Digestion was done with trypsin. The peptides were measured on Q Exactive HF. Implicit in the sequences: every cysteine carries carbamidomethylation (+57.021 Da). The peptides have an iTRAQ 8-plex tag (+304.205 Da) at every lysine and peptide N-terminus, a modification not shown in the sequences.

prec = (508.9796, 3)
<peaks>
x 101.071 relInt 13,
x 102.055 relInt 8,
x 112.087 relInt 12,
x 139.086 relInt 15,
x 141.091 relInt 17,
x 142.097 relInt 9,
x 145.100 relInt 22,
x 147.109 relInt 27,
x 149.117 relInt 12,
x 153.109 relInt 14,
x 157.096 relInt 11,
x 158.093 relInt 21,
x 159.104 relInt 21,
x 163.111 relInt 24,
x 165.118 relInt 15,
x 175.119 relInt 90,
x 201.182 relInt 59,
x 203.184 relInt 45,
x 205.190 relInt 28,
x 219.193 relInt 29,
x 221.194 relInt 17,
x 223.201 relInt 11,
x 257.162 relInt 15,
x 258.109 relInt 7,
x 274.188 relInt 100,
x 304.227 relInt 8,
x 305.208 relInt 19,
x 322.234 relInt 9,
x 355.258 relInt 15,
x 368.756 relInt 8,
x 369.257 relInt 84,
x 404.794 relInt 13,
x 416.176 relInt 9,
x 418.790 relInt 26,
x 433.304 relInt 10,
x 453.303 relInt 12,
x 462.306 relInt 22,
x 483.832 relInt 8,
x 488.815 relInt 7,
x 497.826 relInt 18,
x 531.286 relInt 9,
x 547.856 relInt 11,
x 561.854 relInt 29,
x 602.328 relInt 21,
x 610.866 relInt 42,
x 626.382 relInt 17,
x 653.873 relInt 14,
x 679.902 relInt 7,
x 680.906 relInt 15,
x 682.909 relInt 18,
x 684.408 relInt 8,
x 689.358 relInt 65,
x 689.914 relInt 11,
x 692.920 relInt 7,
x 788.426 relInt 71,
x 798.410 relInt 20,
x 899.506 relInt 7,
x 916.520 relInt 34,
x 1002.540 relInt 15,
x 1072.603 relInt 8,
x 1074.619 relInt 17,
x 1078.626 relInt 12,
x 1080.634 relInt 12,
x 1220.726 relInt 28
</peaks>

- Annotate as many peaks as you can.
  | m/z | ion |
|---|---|
| 175.119 | y1+ |
| 274.188 | y2+ |
| 531.286 | y4+ |
| 602.328 | y5+ |
| 689.358 | y6+ |
| 788.426 | y7+ |
| 369.257 | b1++ |
| 418.790 | b2++ |
| 462.306 | b3++ |
| 497.826 | b4++ |
| 561.854 | b5++ |
| 626.382 | b6++ |
| 158.093 | y1-NH3+ |
| 257.162 | y2-NH3+ |
| 453.303 | b3-H2O++ |
| 488.815 | b4-H2O++ |
| 258.109 | int(QE) |
| 416.176 | int(SAQE) |
| 101.071 | imm. Q |
| 102.055 | imm. E |
| 112.087 | imm. R-NH3 |

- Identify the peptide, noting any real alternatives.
  1) KVSAQEVR	99%

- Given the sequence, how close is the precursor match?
  Computed m/z 508.9821, giving -4.9 ppm error.

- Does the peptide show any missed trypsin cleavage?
  1; cleavage was missed after K1.